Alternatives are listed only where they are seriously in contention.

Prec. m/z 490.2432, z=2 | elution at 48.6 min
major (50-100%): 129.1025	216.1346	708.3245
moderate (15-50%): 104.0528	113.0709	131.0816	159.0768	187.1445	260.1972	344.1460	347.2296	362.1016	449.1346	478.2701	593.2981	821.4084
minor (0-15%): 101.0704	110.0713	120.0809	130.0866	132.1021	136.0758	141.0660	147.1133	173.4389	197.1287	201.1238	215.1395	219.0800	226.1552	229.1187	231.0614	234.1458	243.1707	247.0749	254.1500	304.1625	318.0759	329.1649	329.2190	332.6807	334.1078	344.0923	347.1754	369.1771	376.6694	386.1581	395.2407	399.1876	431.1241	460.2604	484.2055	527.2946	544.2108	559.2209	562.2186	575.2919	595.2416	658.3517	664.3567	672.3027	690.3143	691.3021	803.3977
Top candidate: GTIDDMSKL
Chance of being right: 99%
Formula: C40H70N10O16S; Monoisotopic mass: 978.4692 Da; Explained intensity: 71%; Cleavages seen: 7 of 8; Observed mass: 978.472 Da; Order not fixed by the main ion series: G1-T2
Peaks accounted for: 132.10 = y1 | 260.20 = y2 | 347.23 = y3 | 478.27 = y4 | 593.30 = y5 | 708.32 = y6 | 821.41 = y7 | 159.08 = b2 | 243.17 = y2-NH3 | 329.22 = y3-H2O | 460.26 = y4-H2O | 575.29 = y5-H2O | 690.31 = y6-H2O | 691.30 = y6-NH3 | 803.40 = y7-H2O | 141.07 = b2-H2O | 254.15 = b3-H2O | 369.18 = b4-H2O | 484.21 = b5-H2O | 131.08 = a2 | 187.14 = int TI-CO | 197.13 = int TI-H2O | 201.12 = int ID-CO | 215.14 = int TI | 216.13 = int SK | 219.08 = int MS | 229.12 = int ID | 231.06 = int DD | 247.07 = int DM | 329.16 = int MSK-H2O | 334.11 = int DMS | 344.15 = int IDD | 347.18 = int MSK | 362.10 = int DDM | 449.13 = int DDMS | 104.05 = immonium M

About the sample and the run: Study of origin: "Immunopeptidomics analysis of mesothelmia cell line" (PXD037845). Sample organism: Homo sapiens. Prep note: protease digestion skipped. The spectra were recorded on Orbitrap Fusion.